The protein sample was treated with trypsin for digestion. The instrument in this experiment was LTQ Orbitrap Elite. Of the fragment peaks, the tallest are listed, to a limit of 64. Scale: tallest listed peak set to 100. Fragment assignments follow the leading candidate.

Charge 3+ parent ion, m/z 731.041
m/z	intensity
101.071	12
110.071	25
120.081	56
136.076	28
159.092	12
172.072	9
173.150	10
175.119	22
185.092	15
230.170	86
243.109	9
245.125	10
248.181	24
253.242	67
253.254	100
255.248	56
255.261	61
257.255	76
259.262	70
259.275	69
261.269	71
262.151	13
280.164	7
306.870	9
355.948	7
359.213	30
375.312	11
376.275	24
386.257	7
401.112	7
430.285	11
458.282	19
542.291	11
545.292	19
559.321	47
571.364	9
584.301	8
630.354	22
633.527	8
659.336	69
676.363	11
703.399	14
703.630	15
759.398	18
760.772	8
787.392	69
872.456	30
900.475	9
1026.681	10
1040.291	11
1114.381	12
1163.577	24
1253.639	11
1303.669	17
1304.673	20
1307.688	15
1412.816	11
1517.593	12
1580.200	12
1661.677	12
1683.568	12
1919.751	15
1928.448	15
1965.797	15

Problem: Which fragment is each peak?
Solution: {"Imm-Q": 101.071, "Imm-F": 120.081, "Imm-W": 159.092, "y1": 175.119, "cleaved tag": 230.170, "int. GNA": 243.109, "y2-17": 245.125, "y2": 262.151, "y5^2": 280.164, "b1": 359.213, "y5-17": 542.291, "b2": 545.292, "y5": 559.321, "y6": 630.354, "b3": 659.336, "a4": 759.398, "b4": 787.392, "y9": 872.456, "b5": 900.475, "y12": 1163.577}

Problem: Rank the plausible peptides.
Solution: (+229.16)-EWNQLQGSFGNAAPSISR
Reliability: 0.99

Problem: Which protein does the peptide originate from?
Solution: Large subunit ribosomal protein L1 (MGAL_10B008588, A0A8B6DPS0), residues 231 to 248.

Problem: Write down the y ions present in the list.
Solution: y1, y2, y5, y6, y9 and y12.